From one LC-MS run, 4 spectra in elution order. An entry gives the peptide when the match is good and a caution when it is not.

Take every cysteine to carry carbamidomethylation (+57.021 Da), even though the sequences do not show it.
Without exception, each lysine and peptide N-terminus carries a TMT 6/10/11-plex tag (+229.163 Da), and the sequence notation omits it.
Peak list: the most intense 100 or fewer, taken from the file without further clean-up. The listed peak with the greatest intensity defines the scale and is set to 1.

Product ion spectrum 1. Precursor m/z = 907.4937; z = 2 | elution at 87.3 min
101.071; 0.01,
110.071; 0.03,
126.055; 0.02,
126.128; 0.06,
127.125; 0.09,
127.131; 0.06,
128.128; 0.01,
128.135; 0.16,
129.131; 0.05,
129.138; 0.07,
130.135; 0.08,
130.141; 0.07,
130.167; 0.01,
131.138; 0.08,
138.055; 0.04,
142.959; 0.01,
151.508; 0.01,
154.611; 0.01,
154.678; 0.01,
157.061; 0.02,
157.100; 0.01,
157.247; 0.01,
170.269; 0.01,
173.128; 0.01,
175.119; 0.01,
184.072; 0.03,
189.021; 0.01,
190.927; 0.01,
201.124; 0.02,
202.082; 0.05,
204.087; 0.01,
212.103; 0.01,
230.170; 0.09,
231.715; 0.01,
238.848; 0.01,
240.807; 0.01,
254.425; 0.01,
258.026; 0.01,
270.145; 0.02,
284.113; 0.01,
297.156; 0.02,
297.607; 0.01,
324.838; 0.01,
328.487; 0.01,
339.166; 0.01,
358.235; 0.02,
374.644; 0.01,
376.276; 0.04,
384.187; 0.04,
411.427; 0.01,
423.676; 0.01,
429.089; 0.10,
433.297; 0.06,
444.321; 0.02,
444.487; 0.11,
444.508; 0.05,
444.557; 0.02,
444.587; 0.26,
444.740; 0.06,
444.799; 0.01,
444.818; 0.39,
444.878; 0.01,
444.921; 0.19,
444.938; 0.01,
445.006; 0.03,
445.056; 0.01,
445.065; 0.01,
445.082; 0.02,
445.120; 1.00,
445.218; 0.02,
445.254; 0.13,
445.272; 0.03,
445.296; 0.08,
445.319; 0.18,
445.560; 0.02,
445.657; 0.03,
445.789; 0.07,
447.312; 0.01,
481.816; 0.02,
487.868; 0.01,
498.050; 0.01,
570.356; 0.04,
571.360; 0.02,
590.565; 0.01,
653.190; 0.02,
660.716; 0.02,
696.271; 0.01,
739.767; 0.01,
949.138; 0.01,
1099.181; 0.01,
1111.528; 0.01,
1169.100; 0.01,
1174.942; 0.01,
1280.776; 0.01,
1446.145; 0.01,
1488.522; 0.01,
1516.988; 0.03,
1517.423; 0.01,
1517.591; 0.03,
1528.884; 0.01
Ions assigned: nothing assigned
Interpretation: no peptide assigned

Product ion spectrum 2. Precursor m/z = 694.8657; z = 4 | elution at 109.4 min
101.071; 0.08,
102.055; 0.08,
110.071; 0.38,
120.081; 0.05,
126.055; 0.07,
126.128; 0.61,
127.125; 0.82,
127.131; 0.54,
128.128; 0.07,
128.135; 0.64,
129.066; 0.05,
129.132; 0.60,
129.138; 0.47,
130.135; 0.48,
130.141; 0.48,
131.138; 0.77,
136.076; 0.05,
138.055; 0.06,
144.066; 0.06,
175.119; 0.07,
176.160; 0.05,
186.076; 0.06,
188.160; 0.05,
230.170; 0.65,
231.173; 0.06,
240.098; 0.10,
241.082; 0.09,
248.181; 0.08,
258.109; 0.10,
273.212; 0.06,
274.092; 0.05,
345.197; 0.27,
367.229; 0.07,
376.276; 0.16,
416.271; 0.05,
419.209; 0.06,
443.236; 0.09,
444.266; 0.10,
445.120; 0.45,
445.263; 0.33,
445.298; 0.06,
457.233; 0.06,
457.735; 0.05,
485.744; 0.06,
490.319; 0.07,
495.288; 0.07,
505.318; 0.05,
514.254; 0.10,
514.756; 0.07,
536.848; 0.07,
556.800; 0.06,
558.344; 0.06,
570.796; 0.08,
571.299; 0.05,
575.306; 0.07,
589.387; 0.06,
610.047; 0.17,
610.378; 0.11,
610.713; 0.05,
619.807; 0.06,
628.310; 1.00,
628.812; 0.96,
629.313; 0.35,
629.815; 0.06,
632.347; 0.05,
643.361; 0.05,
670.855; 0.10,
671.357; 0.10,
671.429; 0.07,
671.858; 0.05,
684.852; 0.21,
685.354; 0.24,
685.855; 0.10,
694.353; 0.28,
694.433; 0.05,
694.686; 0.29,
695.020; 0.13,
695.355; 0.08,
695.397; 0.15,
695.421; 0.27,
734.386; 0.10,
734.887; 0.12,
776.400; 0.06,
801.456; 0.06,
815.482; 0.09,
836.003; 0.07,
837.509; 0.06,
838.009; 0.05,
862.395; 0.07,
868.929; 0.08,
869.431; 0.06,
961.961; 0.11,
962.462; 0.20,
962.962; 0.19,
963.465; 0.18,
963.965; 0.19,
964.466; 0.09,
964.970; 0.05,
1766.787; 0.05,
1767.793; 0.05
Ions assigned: nothing assigned
Interpretation: unknown

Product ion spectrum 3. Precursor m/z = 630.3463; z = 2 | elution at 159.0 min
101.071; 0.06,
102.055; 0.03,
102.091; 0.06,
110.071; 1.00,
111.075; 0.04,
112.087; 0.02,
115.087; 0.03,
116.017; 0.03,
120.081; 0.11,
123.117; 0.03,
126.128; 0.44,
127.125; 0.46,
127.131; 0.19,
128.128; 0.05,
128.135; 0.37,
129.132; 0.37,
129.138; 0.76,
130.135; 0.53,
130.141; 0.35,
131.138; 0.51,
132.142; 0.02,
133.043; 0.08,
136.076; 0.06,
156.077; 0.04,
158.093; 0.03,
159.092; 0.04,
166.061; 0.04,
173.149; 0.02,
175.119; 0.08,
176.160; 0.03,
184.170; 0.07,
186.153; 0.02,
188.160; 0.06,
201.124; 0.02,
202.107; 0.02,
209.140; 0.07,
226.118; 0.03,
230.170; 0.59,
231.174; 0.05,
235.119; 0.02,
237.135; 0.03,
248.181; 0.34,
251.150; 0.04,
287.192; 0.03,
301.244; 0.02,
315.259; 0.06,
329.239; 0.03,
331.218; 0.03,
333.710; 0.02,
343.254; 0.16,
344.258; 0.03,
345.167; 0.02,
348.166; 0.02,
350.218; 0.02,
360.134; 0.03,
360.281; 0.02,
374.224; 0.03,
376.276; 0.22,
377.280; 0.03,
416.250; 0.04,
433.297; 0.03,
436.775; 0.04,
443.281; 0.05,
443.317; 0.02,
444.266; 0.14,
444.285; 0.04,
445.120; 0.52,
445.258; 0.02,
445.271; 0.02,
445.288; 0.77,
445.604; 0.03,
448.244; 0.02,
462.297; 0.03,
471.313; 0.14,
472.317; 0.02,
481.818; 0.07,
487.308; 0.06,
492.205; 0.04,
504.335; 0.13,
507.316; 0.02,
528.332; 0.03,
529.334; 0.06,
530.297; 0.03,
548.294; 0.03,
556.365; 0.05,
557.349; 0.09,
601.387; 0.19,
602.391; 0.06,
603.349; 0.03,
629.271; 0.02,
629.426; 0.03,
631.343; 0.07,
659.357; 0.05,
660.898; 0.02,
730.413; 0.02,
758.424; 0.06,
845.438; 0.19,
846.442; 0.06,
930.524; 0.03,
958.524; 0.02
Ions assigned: nothing assigned
Interpretation: not identified

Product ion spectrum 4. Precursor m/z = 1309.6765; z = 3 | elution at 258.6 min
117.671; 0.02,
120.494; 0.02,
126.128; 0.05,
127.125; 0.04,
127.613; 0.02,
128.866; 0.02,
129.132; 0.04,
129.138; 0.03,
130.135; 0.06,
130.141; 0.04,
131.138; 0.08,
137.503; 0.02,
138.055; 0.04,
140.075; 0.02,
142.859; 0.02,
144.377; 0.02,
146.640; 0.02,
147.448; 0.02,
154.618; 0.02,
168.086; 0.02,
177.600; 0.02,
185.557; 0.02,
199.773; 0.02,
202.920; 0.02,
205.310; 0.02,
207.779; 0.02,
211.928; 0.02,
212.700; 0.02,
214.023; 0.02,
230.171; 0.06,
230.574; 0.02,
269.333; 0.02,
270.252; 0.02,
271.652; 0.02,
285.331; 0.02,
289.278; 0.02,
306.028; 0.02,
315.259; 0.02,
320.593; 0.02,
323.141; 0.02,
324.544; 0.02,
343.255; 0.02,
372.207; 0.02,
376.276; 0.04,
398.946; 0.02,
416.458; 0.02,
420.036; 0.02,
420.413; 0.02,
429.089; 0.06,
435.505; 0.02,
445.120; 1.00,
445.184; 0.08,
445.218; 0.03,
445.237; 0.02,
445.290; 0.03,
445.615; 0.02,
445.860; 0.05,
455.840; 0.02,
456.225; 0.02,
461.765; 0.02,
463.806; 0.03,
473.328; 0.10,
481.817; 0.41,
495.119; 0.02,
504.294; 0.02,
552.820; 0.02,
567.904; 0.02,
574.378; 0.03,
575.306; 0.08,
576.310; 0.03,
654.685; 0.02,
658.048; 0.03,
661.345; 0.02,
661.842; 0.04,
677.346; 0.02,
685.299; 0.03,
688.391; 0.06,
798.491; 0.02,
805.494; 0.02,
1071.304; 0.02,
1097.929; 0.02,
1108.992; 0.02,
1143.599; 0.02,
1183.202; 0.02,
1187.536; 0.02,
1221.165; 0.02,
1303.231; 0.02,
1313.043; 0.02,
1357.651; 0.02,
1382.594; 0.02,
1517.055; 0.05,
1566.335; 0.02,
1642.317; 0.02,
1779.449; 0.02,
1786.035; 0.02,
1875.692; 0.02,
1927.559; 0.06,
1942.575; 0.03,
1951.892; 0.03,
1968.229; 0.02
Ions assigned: nothing assigned
Interpretation: no peptide assigned

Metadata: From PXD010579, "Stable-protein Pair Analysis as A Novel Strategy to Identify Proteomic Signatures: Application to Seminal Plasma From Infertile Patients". Sample: Homo sapiens. Sample conditions: material: seminal plasma. Proteins were subjected to digestion with trypsin. Instrument = LTQ Orbitrap Velos; fragmentation = HCD.